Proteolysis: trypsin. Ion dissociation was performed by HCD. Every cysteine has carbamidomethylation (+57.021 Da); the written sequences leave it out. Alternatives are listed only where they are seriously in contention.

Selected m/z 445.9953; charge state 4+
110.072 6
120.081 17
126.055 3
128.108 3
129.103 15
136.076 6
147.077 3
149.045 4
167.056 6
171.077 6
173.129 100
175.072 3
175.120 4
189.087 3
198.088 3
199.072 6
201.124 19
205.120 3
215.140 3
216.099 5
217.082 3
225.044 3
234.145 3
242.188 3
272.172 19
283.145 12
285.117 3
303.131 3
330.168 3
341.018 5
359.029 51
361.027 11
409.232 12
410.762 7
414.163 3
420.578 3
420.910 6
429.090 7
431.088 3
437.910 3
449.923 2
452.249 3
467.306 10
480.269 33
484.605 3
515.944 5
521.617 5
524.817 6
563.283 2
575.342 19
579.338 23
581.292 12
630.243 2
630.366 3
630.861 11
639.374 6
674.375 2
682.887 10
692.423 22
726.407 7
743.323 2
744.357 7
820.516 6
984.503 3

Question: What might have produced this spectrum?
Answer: SLESSQTDLKLVAHPR
Assignment confidence: confident, 99%

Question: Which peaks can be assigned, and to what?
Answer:
173.129 → a2
480.269 → y4
579.338 → y5
692.423 → y6
201.124 → b2
575.342 → y10++
272.172 → y2
409.232 → y3
630.861 → y11-NH3++
467.306 → y8++
682.887 → y12++
410.762 → y7++
726.407 → y13++
524.817 → y9++
199.072 → ES-H2O internal
110.072 → Imm-H
820.516 → y7
639.374 → y11++
216.099 → SQ internal
175.120 → y1
189.087 → ES-CO internal
303.131 → SSQ internal
217.082 → ES internal
242.188 → LK internal
147.077 → SS-CO internal
198.088 → SQ-H2O internal
630.366 → y11-H2O++
205.120 → y3++
484.605 → y13+++
175.072 → SS internal
330.168 → b3
674.375 → y12-NH3++

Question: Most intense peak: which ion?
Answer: The ion at m/z 173.129 is a2, corresponding to the first 2 residues (SL), charge 1+, minus CO.

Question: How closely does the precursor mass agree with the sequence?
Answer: Taking 445.9943 as the calculated m/z, the error equals +2.3 ppm.

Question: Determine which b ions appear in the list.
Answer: b2 and b3.

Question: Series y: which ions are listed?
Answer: y1, y2, y3, y4, y5, y6, y7, y8, y9, y10, y11, y12 and y13.